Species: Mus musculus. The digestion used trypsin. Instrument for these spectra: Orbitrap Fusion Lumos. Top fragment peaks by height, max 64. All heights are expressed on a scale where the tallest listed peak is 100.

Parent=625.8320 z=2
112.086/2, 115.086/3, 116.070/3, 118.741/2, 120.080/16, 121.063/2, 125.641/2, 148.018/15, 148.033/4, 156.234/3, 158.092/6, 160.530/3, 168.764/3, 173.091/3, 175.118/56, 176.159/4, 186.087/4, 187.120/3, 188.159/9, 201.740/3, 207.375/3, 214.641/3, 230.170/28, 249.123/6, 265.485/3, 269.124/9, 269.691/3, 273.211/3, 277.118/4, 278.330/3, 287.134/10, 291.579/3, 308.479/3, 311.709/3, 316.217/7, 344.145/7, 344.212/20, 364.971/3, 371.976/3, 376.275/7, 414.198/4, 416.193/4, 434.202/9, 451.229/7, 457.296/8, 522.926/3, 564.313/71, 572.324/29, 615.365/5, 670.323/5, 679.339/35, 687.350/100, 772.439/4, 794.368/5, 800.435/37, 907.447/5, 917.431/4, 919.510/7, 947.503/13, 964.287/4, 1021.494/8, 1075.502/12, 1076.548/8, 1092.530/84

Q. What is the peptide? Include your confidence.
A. (+229.16)-NIDDLFER
Confidence in the match: 0.99

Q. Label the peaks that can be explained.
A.
| m/z | ion |
|---|---|
| 687.350 | b4 |
| 564.313 | y4 |
| 175.118 | y1 |
| 800.435 | b5 |
| 679.339 | y5 |
| 572.324 | b3 |
| 230.170 | tag ion |
| 344.212 | b1 |
| 120.080 | F immonium |
| 947.503 | b6 |
| 287.134 | y2-17 |
| 434.202 | y3-17 |
| 457.296 | b2 |
| 1076.548 | b7 |
| 344.145 | int. IDD |
| 919.510 | a6 |
| 316.217 | a1 |
| 451.229 | y3 |
| 158.092 | y1-17 |
| 249.123 | int. FE-28 |
| 907.447 | y7 |
| 670.323 | b4-17 |
| 794.368 | y6 |
| 277.118 | int. FE |
| 772.439 | a5 |
| 112.086 | R-17 immonium |